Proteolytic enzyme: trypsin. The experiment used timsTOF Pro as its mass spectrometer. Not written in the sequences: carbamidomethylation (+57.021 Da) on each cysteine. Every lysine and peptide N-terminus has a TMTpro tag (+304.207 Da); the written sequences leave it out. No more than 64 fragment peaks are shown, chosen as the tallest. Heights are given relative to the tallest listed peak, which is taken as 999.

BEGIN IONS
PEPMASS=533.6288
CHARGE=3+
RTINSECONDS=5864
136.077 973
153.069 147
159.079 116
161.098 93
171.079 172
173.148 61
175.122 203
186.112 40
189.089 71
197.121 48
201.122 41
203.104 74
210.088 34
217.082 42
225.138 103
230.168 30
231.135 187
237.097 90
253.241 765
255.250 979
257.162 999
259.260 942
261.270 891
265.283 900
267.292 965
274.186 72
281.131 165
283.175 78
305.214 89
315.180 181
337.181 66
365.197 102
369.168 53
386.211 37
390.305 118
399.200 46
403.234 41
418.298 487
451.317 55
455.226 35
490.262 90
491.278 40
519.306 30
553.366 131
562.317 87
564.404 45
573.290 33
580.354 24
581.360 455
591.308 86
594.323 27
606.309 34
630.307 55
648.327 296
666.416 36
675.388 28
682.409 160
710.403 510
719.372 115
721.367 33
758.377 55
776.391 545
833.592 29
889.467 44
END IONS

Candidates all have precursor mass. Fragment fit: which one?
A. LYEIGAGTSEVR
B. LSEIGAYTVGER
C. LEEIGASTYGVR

A fits best. Match counts for b and y ions: 12 for A, 2 for B and 3 for C.

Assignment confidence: confident
Marked peaks: 257.162 y2-NH3, 136.077 imm Y, 776.391 y8, 710.403 b3, 418.298 b1, 581.360 b2, 648.327 y6, 175.122 y1, 682.409 a3, 553.366 a2, 390.305 a1, 719.372 y7, 490.262 y4, 305.214 intact tag, 591.308 y5, 274.186 y2, 758.377 y8-H2O, 889.467 y9, 217.082 int(SE), 403.234 y3, 386.211 y3-NH3, 573.290 y5-H2O